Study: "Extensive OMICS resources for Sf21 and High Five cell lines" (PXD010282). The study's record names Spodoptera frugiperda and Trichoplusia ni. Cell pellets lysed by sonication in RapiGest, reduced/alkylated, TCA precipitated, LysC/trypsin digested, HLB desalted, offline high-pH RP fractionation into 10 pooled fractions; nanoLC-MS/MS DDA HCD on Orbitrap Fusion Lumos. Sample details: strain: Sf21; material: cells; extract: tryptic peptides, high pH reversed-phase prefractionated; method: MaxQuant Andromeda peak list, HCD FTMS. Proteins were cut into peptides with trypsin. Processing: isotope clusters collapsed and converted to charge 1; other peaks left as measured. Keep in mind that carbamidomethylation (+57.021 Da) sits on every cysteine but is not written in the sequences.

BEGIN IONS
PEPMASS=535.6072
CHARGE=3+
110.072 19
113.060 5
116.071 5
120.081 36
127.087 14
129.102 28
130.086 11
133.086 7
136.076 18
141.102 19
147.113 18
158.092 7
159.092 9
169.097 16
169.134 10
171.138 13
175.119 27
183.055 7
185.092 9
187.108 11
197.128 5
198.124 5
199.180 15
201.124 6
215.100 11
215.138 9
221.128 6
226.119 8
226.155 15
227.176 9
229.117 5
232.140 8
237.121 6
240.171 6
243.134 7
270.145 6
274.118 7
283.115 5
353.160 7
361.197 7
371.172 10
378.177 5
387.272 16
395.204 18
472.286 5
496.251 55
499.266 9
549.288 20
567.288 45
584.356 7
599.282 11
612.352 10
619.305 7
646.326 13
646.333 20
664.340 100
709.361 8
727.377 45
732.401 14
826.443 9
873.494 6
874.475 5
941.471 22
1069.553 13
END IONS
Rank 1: KPSWLDVDPATYGR (confidence 99%)
Elemental formula: C73H109N19O22 | Calculated mass: 1603.7995 Da | Error: +0.2 ppm | Backbone bonds with an ion: 11 of 13 | Protein: Phosphorylase b kinase regulatory subunit (LOC118263639, A0A9R0E977) | Residues: 701-714 | Protein's organism: Spodoptera frugiperda
Identified fragments:
mz,ion
175.119,y1
232.140,y2
395.204,y3
496.251,y4
567.288,y5
664.340,y6
226.155,b2
499.266,b4
612.352,b5
727.377,b6
826.443,b7
941.471,b8
158.092,y1-NH3
378.177,y3-NH3
646.333,y6-H2O
709.361,b6-H2O
584.356,a5
141.102,PA-CO internal
169.097,PA internal
185.092,PS internal
201.124,LD-CO internal
229.117,LD internal
270.145,PAT internal
274.118,SW internal
353.160,PSW-H2O internal
371.172,PSW internal
599.282,PSWLD internal
136.076,Y immonium
159.092,W immonium